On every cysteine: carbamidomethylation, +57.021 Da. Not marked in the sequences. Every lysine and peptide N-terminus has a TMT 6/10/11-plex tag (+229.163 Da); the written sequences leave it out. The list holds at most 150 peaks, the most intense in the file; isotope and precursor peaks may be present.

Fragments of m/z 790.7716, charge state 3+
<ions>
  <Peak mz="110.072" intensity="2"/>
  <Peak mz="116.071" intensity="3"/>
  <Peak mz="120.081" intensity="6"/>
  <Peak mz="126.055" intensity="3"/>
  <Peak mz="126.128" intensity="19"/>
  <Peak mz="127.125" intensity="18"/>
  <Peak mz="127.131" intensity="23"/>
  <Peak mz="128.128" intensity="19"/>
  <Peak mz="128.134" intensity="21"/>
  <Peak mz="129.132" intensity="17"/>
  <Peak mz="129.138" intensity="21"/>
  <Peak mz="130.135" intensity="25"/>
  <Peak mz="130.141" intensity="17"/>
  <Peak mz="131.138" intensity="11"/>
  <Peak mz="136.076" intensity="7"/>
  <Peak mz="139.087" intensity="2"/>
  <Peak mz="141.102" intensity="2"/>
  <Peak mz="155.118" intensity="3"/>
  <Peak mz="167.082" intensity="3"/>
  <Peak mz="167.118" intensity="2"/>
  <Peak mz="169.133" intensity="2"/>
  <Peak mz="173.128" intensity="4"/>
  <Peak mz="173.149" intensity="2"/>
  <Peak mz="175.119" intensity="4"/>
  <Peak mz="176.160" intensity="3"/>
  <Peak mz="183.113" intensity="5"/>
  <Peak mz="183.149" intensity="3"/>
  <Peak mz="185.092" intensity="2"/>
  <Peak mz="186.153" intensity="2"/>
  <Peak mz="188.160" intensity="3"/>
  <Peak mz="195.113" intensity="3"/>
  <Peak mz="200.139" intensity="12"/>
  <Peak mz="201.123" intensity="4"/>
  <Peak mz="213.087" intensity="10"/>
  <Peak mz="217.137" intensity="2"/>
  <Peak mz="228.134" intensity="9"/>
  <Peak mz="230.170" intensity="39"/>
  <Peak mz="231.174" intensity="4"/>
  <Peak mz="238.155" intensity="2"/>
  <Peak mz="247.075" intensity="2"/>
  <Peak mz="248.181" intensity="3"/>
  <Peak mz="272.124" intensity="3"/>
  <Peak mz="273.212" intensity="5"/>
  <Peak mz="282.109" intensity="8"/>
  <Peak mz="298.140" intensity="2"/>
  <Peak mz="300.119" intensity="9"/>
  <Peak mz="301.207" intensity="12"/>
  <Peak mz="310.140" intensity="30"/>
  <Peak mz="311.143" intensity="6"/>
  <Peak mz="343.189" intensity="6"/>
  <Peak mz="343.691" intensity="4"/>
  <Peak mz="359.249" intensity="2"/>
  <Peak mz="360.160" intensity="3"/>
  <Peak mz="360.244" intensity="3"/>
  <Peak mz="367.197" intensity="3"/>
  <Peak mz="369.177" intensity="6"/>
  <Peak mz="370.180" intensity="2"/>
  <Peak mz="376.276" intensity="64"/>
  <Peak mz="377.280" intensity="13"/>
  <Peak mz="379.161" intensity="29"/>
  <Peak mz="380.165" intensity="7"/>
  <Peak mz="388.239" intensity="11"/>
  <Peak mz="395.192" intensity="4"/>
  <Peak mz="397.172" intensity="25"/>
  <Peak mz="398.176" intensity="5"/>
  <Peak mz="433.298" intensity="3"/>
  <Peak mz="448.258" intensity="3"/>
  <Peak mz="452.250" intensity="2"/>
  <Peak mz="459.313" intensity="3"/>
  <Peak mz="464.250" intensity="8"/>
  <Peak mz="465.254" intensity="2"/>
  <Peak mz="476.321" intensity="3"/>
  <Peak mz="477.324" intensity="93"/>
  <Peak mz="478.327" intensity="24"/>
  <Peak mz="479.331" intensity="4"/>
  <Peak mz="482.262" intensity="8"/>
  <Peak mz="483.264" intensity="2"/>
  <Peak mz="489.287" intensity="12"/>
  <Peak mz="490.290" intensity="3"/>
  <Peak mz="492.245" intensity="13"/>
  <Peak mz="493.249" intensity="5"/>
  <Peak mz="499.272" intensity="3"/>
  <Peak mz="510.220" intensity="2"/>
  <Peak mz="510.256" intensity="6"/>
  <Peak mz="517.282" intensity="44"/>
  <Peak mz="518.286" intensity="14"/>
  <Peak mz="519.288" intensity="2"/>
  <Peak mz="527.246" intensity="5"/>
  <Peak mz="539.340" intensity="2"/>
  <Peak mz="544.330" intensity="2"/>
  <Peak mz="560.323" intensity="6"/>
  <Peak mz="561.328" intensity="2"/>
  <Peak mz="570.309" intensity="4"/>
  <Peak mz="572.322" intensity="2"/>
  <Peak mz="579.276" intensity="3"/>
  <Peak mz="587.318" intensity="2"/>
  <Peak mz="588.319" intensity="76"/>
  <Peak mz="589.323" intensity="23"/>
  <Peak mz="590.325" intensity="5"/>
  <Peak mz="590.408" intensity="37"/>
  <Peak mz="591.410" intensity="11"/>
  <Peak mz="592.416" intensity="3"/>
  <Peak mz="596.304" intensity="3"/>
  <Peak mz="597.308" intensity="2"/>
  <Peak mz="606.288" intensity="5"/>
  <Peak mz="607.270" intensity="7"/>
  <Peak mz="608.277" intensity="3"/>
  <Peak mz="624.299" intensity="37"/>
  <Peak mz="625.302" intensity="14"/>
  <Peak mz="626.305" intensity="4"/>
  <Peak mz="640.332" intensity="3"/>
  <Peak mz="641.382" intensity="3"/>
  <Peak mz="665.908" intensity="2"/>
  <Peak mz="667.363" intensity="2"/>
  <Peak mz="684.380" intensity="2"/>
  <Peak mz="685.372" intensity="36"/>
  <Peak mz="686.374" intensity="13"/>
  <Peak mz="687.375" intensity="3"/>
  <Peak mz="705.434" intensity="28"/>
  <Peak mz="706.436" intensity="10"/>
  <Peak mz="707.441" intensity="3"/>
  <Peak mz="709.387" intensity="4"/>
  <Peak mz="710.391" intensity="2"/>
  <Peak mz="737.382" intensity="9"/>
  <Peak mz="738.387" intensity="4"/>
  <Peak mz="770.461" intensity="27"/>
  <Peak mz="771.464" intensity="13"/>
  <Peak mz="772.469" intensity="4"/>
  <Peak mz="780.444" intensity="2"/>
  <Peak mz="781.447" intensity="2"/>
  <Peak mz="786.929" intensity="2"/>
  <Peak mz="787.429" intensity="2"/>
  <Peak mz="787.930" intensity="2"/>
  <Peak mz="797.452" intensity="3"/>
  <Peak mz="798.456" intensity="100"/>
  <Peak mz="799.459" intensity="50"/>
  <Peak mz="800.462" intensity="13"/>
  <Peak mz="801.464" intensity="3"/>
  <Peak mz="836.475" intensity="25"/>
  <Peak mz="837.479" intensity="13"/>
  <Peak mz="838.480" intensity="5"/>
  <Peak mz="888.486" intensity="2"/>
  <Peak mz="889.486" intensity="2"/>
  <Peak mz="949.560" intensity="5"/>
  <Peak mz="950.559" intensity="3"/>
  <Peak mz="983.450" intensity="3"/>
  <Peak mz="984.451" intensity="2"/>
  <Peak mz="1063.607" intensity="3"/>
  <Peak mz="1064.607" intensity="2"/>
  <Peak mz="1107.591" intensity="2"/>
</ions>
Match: ASEAPLPPDSLNIMDITK [very high, 99%]
Mods: only the fixed ones
Monoisotopic mass: 2369.2918 Da
Precursor mass error: +0.5 ppm
Explained intensity: 85%
Cleavages seen: 14 of 17
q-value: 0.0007
Protein's organism: Mus musculus
Assigned peaks: 798.456 -> b6, 477.324 -> y2, 588.319 -> b4, 376.276 -> y1, 799.459 -> b6 13C, 517.282 -> b3, 230.170 -> whole tag, 590.408 -> y3, 624.299 -> int. PPDSLN, 685.372 -> b5, 310.140 -> int. PPD, 705.434 -> y4, 770.461 -> a6, 836.475 -> y5, 397.172 -> int. PPDS, 130.135 -> reporter, 478.327 -> y2 13C, 589.323 -> b4 13C, 127.131 -> reporter, 128.134 -> reporter, 129.138 -> reporter, 126.128 -> reporter, 128.128 -> reporter, 127.125 -> reporter, 130.141 -> reporter, 129.132 -> reporter, 625.302 -> int. PPDSLN 13C, 518.286 -> b3 13C, 800.462 -> b6 13C2, 771.464 -> a6 13C, 377.280 -> y1 13C, 686.374 -> b5 13C, 837.479 -> y5 13C, 301.207 -> b1, 200.139 -> int. LN-CO, 489.287 -> a3, 131.138 -> reporter, 388.239 -> b2, 591.410 -> y3 13C, 706.436 -> y4 13C, 213.087 -> int. PD, 300.119 -> int. PDS, 228.134 -> int. LN, 282.109 -> int. PDS-H2O, 560.323 -> a4, 510.256 -> int. PPDSL, 311.143 -> int. PPD 13C, 527.246 -> int. PDSLN, 590.325 -> b4 13C2, 273.212 -> a1, 398.176 -> int. PPDS 13C, 838.480 -> y5 13C2, 183.113 -> int. SL-H2O, 949.560 -> y6, 570.309 -> b4-H2O, 201.123 -> int. SL, 626.305 -> int. PPDSLN 13C2, 772.469 -> a6 13C2, 173.128 -> int. SL-CO, 231.174 -> whole tag 13C, 479.331 -> y2 13C2, 707.441 -> y4 13C2, 687.375 -> b5 13C2, 499.272 -> b3-H2O, 360.160 -> int. IMD, 1063.607 -> y7, 459.313 -> y2-H2O, 950.559 -> y6 13C, 640.332 -> int. PDSLNI, 360.244 -> a2, 592.416 -> y3 13C2, 490.290 -> a3 13C, 195.113 -> int. PP, 801.464 -> b6 13C3, 787.429 -> y12^2+ 13C, 247.075 -> int. MD, 519.288 -> b3 13C2, 561.328 -> a4 13C, 359.249 -> y1-NH3, 786.929 -> y12^2+, 787.930 -> y12^2+ 13C2, 298.140 -> int. EAP, 780.444 -> b6-H2O, 667.363 -> b5-H2O, 167.118 -> int. PP-CO, 185.092 -> int. PD-CO, 1107.591 -> b9, 781.447 -> b6-H2O 13C, 1064.607 -> y7 13C

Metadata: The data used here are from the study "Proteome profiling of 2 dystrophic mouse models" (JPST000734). The sample under study is from Mus musculus. Sample conditions: strain: C57BL/6 background; material: tibialis anterior muscle; health: mixed: healthy and Duchenne muscular dystrophy models; time: 80 weeks of age; multiplexed genotypes: wild type, mdx, mdx52 (3 mice each); fraction: IEF fraction 17. Proteins were cut into peptides with trypsin. Fragmentation was carried out by HCD, with Q Exactive as the instrument.